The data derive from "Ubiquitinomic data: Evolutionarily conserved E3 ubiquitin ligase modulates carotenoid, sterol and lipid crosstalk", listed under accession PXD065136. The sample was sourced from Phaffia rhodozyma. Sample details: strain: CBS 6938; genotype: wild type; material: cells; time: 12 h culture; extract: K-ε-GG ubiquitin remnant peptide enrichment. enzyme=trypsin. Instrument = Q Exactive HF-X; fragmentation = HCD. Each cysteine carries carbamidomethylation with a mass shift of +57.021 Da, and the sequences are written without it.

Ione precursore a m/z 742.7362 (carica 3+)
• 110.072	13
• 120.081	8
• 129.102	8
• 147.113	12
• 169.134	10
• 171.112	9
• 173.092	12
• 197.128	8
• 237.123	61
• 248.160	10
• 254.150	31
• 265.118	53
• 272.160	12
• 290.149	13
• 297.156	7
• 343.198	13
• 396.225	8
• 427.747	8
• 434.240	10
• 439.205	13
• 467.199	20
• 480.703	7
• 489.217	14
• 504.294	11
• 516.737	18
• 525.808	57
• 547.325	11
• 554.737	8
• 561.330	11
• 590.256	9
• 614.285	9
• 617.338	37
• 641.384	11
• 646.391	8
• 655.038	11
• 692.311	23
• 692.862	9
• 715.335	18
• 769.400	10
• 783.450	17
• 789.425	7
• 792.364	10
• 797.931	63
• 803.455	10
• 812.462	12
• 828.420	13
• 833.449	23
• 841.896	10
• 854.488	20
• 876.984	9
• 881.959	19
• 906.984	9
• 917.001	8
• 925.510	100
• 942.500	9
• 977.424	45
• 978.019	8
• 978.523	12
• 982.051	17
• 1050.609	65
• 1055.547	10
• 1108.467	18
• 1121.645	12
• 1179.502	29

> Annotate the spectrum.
[(147.11, "y1"), (614.29, "y6"), (715.34, "y7"), (828.42, "y8"), (1055.55, "y10"), (692.86, "y12^2+"), (797.93, "y14^2+"), (833.45, "y15^2+"), (906.98, "y16^2+"), (942.50, "y17^2+"), (978.02, "y18^2+"), (173.09, "b2"), (272.16, "b3"), (343.20, "b4"), (129.10, "y1-18"), (789.43, "y14-17^2+"), (254.15, "b3-18"), (396.23, "b5-18"), (290.15, "int(AAF)"), (110.07, "imm H"), (120.08, "imm F"), (978.52, "y18^2+ isotope")]

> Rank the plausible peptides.
1. ATVAAFAPLSK[GG]NIITGHESGK [confident]
Another precursor seems to contribute: ANSGHPGAPMGMAPVAHVLWTK (3+, m/z 743.71): y2 248.16, y3 434.24, b5 467.20, y4 547.33, y5 646.39, b8 692.31, y6 783.45, y7 854.49, b11 977.42, y9 1050.61, b12 1108.47, y10 1121.65, b13 1179.50